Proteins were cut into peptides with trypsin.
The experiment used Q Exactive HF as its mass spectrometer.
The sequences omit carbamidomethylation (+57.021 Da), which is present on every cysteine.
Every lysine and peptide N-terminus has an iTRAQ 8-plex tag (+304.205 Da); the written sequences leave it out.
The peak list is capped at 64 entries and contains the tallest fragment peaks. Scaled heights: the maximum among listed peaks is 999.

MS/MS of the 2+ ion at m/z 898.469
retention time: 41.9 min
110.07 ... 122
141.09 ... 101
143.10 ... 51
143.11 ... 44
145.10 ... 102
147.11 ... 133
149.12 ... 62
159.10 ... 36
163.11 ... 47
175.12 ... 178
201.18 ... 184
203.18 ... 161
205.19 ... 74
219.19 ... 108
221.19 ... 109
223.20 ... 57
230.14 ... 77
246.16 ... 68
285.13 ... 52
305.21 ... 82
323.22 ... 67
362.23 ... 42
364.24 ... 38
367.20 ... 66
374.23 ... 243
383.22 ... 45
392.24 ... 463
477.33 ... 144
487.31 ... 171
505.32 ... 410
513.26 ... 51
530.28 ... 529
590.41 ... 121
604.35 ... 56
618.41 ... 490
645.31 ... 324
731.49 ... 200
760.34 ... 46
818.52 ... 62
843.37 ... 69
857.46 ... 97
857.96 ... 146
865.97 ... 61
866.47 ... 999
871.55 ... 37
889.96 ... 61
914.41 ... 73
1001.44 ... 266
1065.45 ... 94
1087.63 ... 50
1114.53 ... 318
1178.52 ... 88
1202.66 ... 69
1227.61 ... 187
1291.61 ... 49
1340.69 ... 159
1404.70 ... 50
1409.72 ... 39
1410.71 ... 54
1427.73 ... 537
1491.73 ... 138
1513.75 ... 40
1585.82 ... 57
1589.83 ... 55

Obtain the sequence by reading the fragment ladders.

Since the precursor at m/z 898.469 has charge 2+, its neutral mass is 1794.923 Da.

The y series is read from the C-terminus and starts from water plus a proton (19.018):
y1 175.12: +156.10 = R
y2 246.16: +71.04 = A
y3 383.22: +137.06 = H
y4 530.28: +147.06 = F
y5 645.31: +115.03 = D
y6 760.34: +115.03 = D
y? 1065.45: +305.11 = a stretch of undetermined residues
y? 1178.52: +113.07 = L/I
y? 1291.61: +113.09 = L/I
y? 1404.70: +113.09 = L/I
The whole peptide (MH+) lies 391.23 above the last y ion, matching S with the terminal +304.21

For the b series, read from the N-terminus and start from a proton (1.007):
b1 392.24: +391.23 = S with the terminal +304.21
b2 505.32: +113.08 = L/I
b3 618.41: +113.09 = L/I
b4 731.49: +113.08 = L/I
b5 818.52: +87.03 = S

Between the cleavages of b 818.52 and y 760.34, by the precursor mass: 218.08 = a gap, perhaps A + M(+15.99), or M + S

Reading, N- to C-terminus: SLLLS<gap 218.08>DDFHAR (unresolved stretches are given as masses). Mass does not tell L from I, so L stands for either.

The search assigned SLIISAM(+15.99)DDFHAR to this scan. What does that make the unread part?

Gap 218.08 -> AM(+15.99) (218.073)
Total: 1794.924 Da calculated, 1794.923 Da from the precursor.

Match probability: 99%
Assignments: imm(H) at 110.07, y_1 at 175.12, y_2 at 246.16, int. FH at 285.13, a_1 at 364.24, y_3 at 383.22, b_1 at 392.24, a_2 at 477.33, b_2-H2O at 487.31, b_2 at 505.32, y_4-NH3 at 513.26, y_4 at 530.28, a_3 at 590.41, b_3 at 618.41, y_5 at 645.31, b_4 at 731.49, y_6 at 760.34, b_5 at 818.52, y_7-CH4SO at 843.37, prec-CH4SO++ at 866.47, b_6-H2O at 871.55, prec-NH3++ at 889.96, y_8-CH4SO at 914.41, y_9-CH4SO at 1001.44, y_9 at 1065.45, b_8-CH4SO at 1087.63, y_10-CH4SO at 1114.53, y_10 at 1178.52, b_9-CH4SO at 1202.66, y_11-CH4SO at 1227.61, y_11 at 1291.61, y_12-CH4SO at 1340.69, y_12 at 1404.70